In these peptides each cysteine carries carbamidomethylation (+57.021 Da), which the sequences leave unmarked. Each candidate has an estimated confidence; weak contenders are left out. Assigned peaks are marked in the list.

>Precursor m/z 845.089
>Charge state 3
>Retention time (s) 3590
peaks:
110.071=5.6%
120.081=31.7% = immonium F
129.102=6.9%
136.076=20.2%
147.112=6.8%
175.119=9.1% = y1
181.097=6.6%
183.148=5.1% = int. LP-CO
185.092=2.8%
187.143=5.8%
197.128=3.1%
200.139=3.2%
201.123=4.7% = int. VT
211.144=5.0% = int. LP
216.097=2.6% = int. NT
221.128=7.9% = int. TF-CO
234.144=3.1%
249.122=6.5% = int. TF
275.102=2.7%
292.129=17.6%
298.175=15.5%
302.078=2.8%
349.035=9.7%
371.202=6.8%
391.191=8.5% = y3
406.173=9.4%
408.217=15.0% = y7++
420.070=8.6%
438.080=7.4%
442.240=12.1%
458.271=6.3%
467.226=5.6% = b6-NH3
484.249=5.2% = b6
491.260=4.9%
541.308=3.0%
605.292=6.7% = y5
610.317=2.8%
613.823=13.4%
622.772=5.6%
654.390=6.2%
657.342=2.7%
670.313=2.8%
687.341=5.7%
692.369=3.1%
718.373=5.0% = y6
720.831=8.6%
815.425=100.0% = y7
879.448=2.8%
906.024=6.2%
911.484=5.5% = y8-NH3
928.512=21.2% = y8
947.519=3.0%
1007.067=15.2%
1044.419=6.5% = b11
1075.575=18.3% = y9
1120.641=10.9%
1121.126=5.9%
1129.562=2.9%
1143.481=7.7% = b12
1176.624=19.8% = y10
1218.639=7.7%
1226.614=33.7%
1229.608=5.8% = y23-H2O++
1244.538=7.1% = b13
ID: GAGANLNTDDDVTITFLPLVDSER (confidence 99%)
Mods: none
Formula: C108H173N29O41
Calculated mass: 2532.2344 Da
Backbone bonds with an ion: 12 of 23
Protein match: Ubiquitin thioesterase ZRANB1 (ZRANB1, Q9UGI0)
Location: 601-624
Species: Homo sapiens
Neutral mass: 2532.245 Da

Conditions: The biological material was derived from Homo sapiens. Proteins were subjected to digestion with trypsin. Fragmentation was carried out by HCD.